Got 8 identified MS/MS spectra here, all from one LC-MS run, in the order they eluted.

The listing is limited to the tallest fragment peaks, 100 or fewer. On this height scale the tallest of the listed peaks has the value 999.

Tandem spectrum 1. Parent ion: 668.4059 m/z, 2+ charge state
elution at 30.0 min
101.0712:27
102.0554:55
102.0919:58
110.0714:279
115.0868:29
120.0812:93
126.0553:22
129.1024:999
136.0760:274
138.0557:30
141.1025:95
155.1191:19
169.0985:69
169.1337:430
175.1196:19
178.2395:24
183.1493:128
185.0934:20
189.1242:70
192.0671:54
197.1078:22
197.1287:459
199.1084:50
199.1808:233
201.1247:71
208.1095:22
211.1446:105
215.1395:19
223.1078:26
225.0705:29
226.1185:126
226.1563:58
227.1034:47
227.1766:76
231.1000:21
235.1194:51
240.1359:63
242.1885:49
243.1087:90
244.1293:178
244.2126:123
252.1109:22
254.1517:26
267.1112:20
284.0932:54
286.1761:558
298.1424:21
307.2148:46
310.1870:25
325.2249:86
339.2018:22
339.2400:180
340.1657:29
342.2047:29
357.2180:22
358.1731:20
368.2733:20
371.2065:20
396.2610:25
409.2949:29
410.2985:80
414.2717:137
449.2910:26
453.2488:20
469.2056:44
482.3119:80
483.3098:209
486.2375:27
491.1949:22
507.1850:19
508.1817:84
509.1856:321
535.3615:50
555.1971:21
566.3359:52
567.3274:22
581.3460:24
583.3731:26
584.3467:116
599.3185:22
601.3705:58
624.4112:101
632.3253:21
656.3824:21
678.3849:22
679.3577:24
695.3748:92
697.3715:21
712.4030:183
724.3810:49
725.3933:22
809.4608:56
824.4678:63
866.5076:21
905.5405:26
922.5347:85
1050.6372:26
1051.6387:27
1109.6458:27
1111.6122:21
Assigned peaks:
* 189.1242 = y2 +VA
* 286.1761 = y3 +P
* 414.2717 = y4 +K
* 624.4112 = y6 +PI
* 866.5076 = y8 +NQ
* 1109.6458 = y10 +DK
* 227.1766 = b2 +LL
* 342.2047 = b3 +D
* 584.3467 = b5 +KN
* 712.4030 = b6 +Q
* 809.4608 = b7 +P
* 922.5347 = b8 +I
* 1050.6372 = b9 +K
* 396.2610 = y4-H2O
* 566.3359 = b5-H2O
* 567.3274 = b5-NH3
* 695.3748 = b6-NH3
* 199.1808 = a2
* 325.2249 = internal-KPV
* 339.2018 = internal-QPI
* 339.2400 = internal-PIK
* 340.1657 = internal-NQP
* 357.2180 = internal-LDK
* 358.1731 = internal-DKN
* 371.2065 = internal-KNQ
* 453.2488 = internal-NQPI
* 535.3615 = internal-PIKPV
* 101.0712 = imm. Q
* 1051.6387 = b9 iso1
Shortlist: {"LLDKNQPIKPVA": "near certain"}
Backbone bonds with an ion: 9 of 11

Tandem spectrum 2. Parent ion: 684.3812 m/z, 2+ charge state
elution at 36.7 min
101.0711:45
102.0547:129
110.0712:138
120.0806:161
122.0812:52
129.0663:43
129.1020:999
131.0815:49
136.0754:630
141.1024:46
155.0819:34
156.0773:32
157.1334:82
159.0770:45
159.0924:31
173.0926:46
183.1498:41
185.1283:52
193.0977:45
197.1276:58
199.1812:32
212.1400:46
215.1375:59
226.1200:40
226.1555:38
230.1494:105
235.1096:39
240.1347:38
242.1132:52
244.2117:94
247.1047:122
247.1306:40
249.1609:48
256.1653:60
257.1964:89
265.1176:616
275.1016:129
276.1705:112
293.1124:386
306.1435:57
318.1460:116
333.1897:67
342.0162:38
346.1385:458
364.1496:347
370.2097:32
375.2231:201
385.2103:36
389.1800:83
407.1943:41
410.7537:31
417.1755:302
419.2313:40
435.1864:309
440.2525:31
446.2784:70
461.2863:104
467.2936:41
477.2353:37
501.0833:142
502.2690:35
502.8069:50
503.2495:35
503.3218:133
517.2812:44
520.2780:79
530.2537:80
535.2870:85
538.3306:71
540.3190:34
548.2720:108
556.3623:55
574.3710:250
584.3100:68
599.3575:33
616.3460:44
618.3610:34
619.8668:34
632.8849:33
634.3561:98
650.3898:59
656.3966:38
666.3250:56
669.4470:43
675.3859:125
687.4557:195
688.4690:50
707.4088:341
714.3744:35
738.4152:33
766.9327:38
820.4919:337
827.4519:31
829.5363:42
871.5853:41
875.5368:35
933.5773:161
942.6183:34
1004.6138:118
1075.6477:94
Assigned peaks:
* 247.1306 = y2 +LD
* 375.2231 = y3 +K
* 503.3218 = y4 +K
* 650.3898 = y5 +F
* 707.4088 = y6 +G
* 820.4919 = y7 +I
* 410.7537 = y7 2+
* 933.5773 = y8 +I
* 467.2936 = y8 2+
* 1004.6138 = y9 +A
* 502.8069 = y9 2+
* 1075.6477 = y10 +A
* 538.3306 = y10 2+
* 619.8668 = y11 2+ +Y
* 293.1124 = b2 +EY
* 364.1496 = b3 +A
* 435.1864 = b4 +A
* 548.2720 = b5 +I
* 275.1016 = b2-H2O
* 346.1385 = b3-H2O
* 417.1755 = b4-H2O
* 530.2537 = b5-H2O
* 102.0547 = a1
* 265.1176 = a2
* 407.1943 = a4
* 520.2780 = a5
* 675.3859 = precursor-H2O 2+
* 157.1334 = internal-AI-CO
* 185.1283 = internal-AI
* 235.1096 = internal-YA
* 256.1653 = internal-AAI
* 257.1964 = internal-KK
* 276.1705 = internal-FK
* 306.1435 = internal-YAA
* 333.1897 = internal-GFK
* 419.2313 = internal-YAAI
* 446.2784 = internal-IGFK
* 461.2863 = internal-GFKK
* 120.0806 = imm. F
* 136.0754 = imm. Y
Shortlist: {"EYAAIIGFKKLD": "near certain"}
Backbone bonds with an ion: 10 of 11

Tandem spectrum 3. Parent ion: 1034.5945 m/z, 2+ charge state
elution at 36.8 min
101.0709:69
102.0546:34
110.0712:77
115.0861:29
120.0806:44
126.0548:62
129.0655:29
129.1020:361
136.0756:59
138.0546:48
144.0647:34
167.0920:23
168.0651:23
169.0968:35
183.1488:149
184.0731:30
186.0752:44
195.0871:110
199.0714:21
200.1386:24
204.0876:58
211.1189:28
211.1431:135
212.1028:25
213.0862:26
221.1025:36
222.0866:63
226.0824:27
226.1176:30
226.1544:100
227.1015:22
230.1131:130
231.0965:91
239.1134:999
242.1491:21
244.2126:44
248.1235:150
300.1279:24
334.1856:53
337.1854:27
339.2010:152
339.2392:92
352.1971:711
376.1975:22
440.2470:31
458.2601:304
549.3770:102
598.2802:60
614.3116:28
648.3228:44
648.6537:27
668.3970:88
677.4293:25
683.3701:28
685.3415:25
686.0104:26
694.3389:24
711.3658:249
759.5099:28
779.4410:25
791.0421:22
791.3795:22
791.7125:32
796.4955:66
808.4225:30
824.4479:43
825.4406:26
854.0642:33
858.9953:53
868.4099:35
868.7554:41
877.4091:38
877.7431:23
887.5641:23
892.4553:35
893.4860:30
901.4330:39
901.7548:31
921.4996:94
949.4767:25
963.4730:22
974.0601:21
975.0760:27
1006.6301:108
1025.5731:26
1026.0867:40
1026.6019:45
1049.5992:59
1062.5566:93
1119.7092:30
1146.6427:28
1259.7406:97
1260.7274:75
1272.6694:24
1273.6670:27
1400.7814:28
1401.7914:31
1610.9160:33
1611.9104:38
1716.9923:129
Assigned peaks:
* 248.1235 = y2 +QT
* 458.2601 = y4 +PI
* 668.3970 = y6 +PI
* 796.4955 = y7 +K
* 1006.6301 = y9 +PI
* 1119.7092 = y10 +L
* 1716.9923 = y15
* 858.9953 = y15 2+
* 239.1134 = b2 +TH
* 352.1971 = b3 +I
* 949.4767 = b8
* 1062.5566 = b9 +L
* 1400.7814 = b12 +PIK
* 1610.9160 = b14 +PI
* 975.0760 = b17 2+ +PIQ
* 102.0546 = y1-H2O
* 230.1131 = y2-H2O
* 231.0965 = y2-NH3
* 440.2470 = y4-H2O
* 221.1025 = b2-H2O
* 334.1856 = b3-H2O
* 211.1189 = a2
* 1025.5731 = precursor-H2O 2+
* 1026.0867 = precursor-NH3 2+
* 183.1488 = internal-IP-CO
* 211.1431 = internal-IP
* 226.1544 = internal-PK
* 242.1491 = internal-IQ
* 339.2010 = internal-PIQ
* 339.2392 = internal-IPK
* 549.3770 = internal-PIKPI
* 598.2802 = internal-PKENE
* 711.3658 = internal-PKENEL
* 101.0709 = imm. Q
* 110.0712 = imm. H
* 1401.7914 = b12 iso1
* 1611.9104 = b14 iso1
Shortlist: {"THIPKENELPIKPIPIQT": "near certain"}
Backbone bonds with an ion: 9 of 17

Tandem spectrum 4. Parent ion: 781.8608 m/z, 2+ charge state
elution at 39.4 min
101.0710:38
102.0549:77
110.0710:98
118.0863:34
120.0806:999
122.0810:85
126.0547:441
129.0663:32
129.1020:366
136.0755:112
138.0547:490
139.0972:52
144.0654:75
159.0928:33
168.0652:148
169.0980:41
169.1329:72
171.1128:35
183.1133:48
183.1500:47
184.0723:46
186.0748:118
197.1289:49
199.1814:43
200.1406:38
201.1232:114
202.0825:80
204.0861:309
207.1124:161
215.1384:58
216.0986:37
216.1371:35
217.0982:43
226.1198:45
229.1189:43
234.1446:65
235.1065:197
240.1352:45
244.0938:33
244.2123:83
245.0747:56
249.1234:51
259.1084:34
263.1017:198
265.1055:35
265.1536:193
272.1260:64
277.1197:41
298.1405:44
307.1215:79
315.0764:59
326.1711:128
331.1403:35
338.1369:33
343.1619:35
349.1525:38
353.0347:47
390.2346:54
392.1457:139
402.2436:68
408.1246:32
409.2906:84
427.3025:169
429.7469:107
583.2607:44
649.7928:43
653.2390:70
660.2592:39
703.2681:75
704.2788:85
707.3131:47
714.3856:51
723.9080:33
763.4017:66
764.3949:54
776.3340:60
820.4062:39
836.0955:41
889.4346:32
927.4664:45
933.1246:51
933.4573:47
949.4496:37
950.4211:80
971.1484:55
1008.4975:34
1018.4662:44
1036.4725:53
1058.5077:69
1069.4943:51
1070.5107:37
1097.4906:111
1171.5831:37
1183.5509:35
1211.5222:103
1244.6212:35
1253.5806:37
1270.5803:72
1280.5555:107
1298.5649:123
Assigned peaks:
* 118.0863 = y1 +V
* 265.1536 = y2 +F
* 1058.5077 = y9
* 1171.5831 = y10 +I
* 263.1017 = b2 +FD
* 392.1457 = b3 +E
* 950.4211 = b8
* 1097.4906 = b9 +F
* 1211.5222 = b10 +N
* 1298.5649 = b11 +S
* 649.7928 = b11 2+
* 1280.5555 = b11-H2O
* 235.1065 = a2
* 1069.4943 = a9
* 331.1403 = internal-SFN-H2O
* 349.1525 = internal-SFN
* 102.0549 = imm. E
* 120.0806 = imm. F
Shortlist: {"FDEIDRSSFNSFV": "near certain"}
Backbone bonds with an ion: 8 of 12

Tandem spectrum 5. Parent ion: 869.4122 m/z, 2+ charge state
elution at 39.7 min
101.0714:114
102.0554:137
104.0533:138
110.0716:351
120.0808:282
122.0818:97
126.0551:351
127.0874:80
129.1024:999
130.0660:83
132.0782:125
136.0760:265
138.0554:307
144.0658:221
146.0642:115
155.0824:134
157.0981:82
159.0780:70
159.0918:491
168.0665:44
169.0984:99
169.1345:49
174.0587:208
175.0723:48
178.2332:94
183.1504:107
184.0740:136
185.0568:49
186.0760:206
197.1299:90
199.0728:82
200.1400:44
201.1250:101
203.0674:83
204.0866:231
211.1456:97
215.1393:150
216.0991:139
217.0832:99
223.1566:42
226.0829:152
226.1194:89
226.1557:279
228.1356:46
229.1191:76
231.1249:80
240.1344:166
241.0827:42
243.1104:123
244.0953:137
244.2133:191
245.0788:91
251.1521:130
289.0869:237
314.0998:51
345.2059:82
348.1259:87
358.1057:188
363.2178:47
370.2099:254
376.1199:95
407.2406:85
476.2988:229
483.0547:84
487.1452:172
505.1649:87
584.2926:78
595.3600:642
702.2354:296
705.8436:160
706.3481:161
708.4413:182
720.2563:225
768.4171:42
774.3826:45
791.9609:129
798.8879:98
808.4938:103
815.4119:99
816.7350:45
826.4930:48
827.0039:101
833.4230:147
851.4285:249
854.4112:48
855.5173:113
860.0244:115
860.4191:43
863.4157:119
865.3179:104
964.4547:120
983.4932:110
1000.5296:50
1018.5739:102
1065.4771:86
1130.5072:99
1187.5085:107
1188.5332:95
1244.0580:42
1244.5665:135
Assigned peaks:
* 370.2099 = y3 +HLT
* 595.3600 = y5 +PK
* 708.4413 = y6 +L
* 855.5173 = y7 +F
* 1018.5739 = y8 +Y
* 174.0587 = b1 +(ac)-M
* 289.0869 = b2 +D
* 376.1199 = b3 +S
* 505.1649 = b4 +E
* 720.2563 = b6 +NT
* 102.0554 = y1-H2O
* 215.1393 = y2-H2O
* 774.3826 = y13-NH3 2+
* 358.1057 = b3-H2O
* 487.1452 = b4-H2O
* 702.2354 = b6-H2O
* 865.3179 = b7-H2O
* 146.0642 = a1
* 348.1259 = a3
* 860.4191 = precursor-H2O 2+
* 363.2178 = internal-PKH
* 476.2988 = internal-LPKH
* 104.0533 = imm. M
* 110.0716 = imm. H
* 120.0808 = imm. F
* 136.0760 = imm. Y
Shortlist: {"(ac)-MDSENTYFLPKHLT": "near certain"}
Backbone bonds with an ion: 9 of 13

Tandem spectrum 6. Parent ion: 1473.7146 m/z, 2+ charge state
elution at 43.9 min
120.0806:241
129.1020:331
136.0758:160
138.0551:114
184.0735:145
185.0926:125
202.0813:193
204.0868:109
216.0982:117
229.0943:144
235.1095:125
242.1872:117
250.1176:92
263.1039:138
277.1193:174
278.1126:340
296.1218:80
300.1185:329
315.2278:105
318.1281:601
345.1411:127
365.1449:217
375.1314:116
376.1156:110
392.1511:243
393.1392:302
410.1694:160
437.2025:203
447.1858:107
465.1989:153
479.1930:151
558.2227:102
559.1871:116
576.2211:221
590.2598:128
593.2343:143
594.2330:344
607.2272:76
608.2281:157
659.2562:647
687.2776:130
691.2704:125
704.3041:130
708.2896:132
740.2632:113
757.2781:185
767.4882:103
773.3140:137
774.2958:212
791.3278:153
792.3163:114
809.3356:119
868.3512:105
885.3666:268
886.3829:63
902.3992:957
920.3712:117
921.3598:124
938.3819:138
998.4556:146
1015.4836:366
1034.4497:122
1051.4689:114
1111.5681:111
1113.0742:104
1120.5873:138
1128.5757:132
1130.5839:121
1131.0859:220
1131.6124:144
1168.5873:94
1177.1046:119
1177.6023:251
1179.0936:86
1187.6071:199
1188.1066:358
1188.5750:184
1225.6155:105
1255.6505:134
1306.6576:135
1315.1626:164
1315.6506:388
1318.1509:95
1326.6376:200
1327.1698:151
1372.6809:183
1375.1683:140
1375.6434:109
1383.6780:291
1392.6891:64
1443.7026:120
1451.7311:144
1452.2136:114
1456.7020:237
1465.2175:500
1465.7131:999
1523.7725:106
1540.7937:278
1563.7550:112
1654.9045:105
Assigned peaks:
* 296.1218 = y2 +NY
* 410.1694 = y3 +N
* 687.2776 = y5 +NY
* 774.2958 = y6 +S
* 902.3992 = y7 +K
* 1015.4836 = y8 +L
* 1128.5757 = y9 +L
* 1540.7937 = y12 +RQQ
* 1177.1046 = y19 2+
* 1315.1626 = y21 2+ +FE
* 1372.6809 = y22 2+ +D
* 318.1281 = b3 +TTD
* 465.1989 = b4 +F
* 594.2330 = b5 +E
* 708.2896 = b6 +N
* 809.3356 = b7 +T
* 938.3819 = b8 +E
* 1051.4689 = b9 +L
* 1130.5839 = b19 2+
* 1187.6071 = b20 2+ +N
* 278.1126 = y2-H2O
* 393.1392 = y3-NH3
* 757.2781 = y6-NH3
* 885.3666 = y7-NH3
* 998.4556 = y8-NH3
* 1523.7725 = y12-NH3
* 1111.5681 = y18-NH3 2+
* 1168.5873 = y19-NH3 2+
* 1306.6576 = y21-NH3 2+
* 185.0926 = b2-H2O
* 300.1185 = b3-H2O
* 447.1858 = b4-H2O
* 576.2211 = b5-H2O
* 691.2704 = b6-NH3
* 791.3278 = b7-H2O
* 792.3163 = b7-NH3
* 920.3712 = b8-H2O
* 921.3598 = b8-NH3
* 1034.4497 = b9-NH3
* 1179.0936 = b20-NH3 2+
* 437.2025 = a4
* 1465.2175 = precursor-NH3 2+
* 184.0735 = internal-SN-H2O
* 202.0813 = internal-SN
* 216.0982 = internal-NT
* 229.0943 = internal-NN
* 235.1095 = internal-DF-CO
* 242.1872 = internal-LK
* 263.1039 = internal-DF
* 277.1193 = internal-FE
* 345.1411 = internal-ENT
* 365.1449 = internal-SNY
* 479.1930 = internal-SNYN
* 120.0806 = imm. F
* 136.0758 = imm. Y
* 1131.0859 = b19 2+ iso1
* 1177.6023 = y19 2+ iso1
* 1188.1066 = b20 2+ iso1
* 1465.7131 = precursor-NH3 2+ iso1
Shortlist: {"TTDFENTELNQIRQQLLKSNYNNY": "near certain"}
Backbone bonds with an ion: 17 of 23

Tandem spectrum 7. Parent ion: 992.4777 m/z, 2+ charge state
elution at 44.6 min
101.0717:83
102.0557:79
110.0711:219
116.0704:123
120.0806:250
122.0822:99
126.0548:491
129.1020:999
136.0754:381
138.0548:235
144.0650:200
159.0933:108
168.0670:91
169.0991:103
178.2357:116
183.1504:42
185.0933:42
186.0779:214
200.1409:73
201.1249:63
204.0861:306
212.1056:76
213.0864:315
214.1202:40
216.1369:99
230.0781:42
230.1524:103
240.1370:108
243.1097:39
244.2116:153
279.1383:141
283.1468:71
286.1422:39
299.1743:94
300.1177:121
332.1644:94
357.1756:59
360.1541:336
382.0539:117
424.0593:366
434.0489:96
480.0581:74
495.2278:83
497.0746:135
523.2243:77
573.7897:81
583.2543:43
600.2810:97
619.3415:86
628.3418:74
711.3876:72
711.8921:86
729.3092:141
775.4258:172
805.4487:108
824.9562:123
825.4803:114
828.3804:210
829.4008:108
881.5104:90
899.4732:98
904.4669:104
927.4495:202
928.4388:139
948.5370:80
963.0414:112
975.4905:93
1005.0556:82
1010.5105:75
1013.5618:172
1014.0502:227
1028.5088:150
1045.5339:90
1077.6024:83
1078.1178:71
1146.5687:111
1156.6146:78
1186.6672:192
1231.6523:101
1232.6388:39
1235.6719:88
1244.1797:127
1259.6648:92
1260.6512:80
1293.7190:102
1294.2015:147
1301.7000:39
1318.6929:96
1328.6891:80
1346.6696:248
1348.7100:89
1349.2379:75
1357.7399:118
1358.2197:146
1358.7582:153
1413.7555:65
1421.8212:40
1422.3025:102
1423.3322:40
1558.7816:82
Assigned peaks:
* 116.0704 = y1 +P
* 279.1383 = y2 +Y
* 775.4258 = b7
* 904.4669 = b8 +E
* 1146.5687 = b10 +NQ
* 573.7897 = b10 2+
* 1259.6648 = b11 +L
* 1346.6696 = b12 +S
* 1558.7816 = b14 +PD
* 523.2243 = y4-H2O
* 1328.6891 = b12-H2O
* 1318.6929 = a12
* 101.0717 = imm. Q
* 102.0557 = imm. E
* 120.0806 = imm. F
* 136.0754 = imm. Y
Shortlist: {"SSIRSMLENQLSPDFYP": "very likely"}
Backbone bonds with an ion: 8 of 16

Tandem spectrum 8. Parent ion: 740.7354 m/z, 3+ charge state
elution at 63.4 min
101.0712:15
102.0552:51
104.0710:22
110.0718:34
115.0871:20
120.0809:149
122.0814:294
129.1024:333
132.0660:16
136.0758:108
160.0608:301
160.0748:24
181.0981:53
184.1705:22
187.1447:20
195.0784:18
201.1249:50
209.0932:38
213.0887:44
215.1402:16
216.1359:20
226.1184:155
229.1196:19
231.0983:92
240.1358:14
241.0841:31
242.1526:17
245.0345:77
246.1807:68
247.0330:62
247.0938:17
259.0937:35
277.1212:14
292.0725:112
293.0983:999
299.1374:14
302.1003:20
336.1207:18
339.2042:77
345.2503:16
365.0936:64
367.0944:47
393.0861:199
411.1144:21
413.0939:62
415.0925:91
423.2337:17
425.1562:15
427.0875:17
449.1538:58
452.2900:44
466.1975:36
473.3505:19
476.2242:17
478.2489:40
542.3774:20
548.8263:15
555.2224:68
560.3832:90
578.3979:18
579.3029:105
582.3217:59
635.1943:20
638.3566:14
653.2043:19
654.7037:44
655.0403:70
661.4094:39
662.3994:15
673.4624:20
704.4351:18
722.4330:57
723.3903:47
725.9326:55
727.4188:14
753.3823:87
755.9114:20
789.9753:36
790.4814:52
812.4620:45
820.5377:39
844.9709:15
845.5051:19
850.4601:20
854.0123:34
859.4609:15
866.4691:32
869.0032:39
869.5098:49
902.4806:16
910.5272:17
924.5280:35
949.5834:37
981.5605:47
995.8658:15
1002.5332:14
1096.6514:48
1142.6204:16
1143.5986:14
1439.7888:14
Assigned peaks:
* 246.1807 = y2 +KV
* 345.2503 = y3 +V
* 473.3505 = y4 +K
* 560.3832 = y5 +S
* 673.4624 = y6 +L
* 820.5377 = y7 +F
* 949.5834 = y8 +E
* 1096.6514 = y9 +F
* 548.8263 = y9 2+
* 1439.7888 = y12 +DDI
* 755.9114 = y13 2+ +A
* 812.4620 = y14 2+ +L
* 869.0032 = y15 2+ +L
* 981.5605 = y17 2+ +PQ
* 259.0937 = b2 +EE
* 542.3774 = y5-H2O
* 924.5280 = y16-NH3 2+
* 241.0841 = b2-H2O
* 466.1975 = b4-H2O
* 102.0552 = a1
* 231.0983 = a2
* 101.0712 = imm. Q
* 120.0809 = imm. F
* 869.5098 = y15 2+ iso1
Shortlist: {"EEPQLLADDIFEFLSKVKV": "near certain"}
Backbone bonds with an ion: 13 of 18

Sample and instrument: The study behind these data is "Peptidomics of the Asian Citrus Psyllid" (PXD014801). The sample derives from Diaphorina citri. The study develops methods to extract endogenous peptides from the Asian citrus psyllid, the insect vector of the bacteria causing Huanglongbing, and describes its native peptidome with a focus on candidate neuropeptides. Phenol, chloroform/methanol and TCA/acetone extraction methods were compared. Peptides extracted with phenol, chloroform/methanol or TCA/acetone methods, separated by centrifugal ultrafiltration, desalted, and analysed by high-resolution LC-MS/MS on an Orbitrap Fusion Lumos. Protease: none. The measurements were made on Orbitrap Fusion Lumos.